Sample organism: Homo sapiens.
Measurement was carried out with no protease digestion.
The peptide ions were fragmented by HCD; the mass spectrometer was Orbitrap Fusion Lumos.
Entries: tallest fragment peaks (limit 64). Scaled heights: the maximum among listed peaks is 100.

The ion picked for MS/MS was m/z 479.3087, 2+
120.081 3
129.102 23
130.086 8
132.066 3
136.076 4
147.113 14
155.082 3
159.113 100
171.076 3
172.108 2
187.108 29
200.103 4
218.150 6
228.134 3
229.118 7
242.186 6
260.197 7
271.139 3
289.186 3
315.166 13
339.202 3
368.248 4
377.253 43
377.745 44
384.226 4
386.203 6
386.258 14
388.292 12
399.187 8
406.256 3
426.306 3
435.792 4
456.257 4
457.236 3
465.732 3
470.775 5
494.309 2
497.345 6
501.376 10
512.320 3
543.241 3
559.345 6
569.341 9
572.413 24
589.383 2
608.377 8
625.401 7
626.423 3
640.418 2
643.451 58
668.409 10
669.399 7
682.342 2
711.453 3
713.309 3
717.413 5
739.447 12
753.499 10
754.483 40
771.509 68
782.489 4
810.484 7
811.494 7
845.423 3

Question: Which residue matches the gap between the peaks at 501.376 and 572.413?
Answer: The residue mass of alanine (A) is 71.037, which matches the gap of 71.037.

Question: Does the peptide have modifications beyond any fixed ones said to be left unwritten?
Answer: No, nothing to report.

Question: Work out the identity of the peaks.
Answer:
mz,ion
147.113,y1
260.197,y2
388.292,y3
501.376,y4
572.413,y5
643.451,y6
771.509,y7
386.258,y7^2
435.792,y8^2
187.108,b2
315.166,b3
386.203,b4
457.236,b5
406.256,b8^2
129.102,y1-H2O
130.086,y1-NH3
242.186,y2-H2O
626.423,y6-NH3
754.483,y7-NH3
377.745,y7-NH3^2
159.113,a2
172.108,internal QA-CO
200.103,internal QA
228.134,internal VQ
271.139,internal QAA
384.226,internal QAAL
426.306,internal ALKL

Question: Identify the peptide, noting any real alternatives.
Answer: SVQAALKLK
ID confidence: 0.99
Looks chimeric with: RALDLVAAK, 2+, precursor 478.80. Ions: y2 218.150, y3 289.186, b4 456.257, b5 569.341, b6 668.409, b7 739.447, b8 810.484